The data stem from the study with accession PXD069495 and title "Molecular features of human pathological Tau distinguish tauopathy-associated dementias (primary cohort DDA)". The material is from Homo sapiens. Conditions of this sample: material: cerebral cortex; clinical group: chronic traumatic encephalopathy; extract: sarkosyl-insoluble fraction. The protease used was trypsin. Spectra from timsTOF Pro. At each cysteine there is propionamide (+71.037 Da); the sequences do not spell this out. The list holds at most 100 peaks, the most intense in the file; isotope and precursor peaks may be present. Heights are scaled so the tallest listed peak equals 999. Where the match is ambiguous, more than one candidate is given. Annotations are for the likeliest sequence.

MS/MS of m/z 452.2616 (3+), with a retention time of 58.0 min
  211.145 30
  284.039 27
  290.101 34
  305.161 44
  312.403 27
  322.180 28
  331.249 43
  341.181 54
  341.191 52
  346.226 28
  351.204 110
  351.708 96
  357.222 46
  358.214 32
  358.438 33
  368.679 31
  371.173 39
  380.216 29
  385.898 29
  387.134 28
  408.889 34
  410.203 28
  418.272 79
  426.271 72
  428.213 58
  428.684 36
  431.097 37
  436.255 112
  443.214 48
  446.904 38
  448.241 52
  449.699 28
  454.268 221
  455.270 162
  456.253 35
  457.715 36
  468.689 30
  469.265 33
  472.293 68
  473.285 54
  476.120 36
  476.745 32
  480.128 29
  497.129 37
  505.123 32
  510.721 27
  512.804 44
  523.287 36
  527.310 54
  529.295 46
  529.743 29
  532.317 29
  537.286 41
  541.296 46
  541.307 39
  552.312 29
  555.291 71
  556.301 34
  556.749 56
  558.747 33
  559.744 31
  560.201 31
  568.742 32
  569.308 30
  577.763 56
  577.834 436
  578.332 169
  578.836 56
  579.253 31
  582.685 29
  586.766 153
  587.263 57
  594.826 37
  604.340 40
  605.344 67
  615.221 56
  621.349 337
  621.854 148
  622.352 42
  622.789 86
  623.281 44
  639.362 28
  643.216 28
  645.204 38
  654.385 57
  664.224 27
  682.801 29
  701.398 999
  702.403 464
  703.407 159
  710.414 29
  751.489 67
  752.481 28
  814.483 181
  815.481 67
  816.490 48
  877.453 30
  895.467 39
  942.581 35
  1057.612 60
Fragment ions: 211.15 [int(IP)]; 341.18 [int(PDK)]; 351.20 [y6++]; 351.71 [y6++ iso1]; 371.17 [int(PWS)]; 418.27 [y4]; 428.21 [int(SPDK)]; 454.27 [int(PDKI)]; 469.27 [b8++]; 523.29 [b5-H2O]; 541.30 [b5]; 555.29 [int(PWSAL)]; 577.83 [y10++]; 578.33 [y10++ iso1]; 578.84 [y10++ iso2]; 604.34 [y5]; 621.35 [y11++]; 621.85 [y11++ iso1]; 622.35 [y11++ iso2]; 654.39 [b6]; 701.40 [y6]; 702.40 [y6 iso1]; 703.41 [y6 iso2]; 814.48 [y7]; 815.48 [y7 iso1]; 816.49 [y7 iso2]; 942.58 [y8]; 1057.61 [y9]
Ranking:
1. ISPDKIPWSALK, high
PTMs: none; Elemental formula: C64H103N15O17; Calculated monoisotopic mass: 1353.7656 Da; Bond coverage: 8 of 11; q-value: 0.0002; From protein: Cytoplasmic dynein 1 heavy chain 1 (DYNC1H1, Q14204); Neutral mass: 1353.763 Da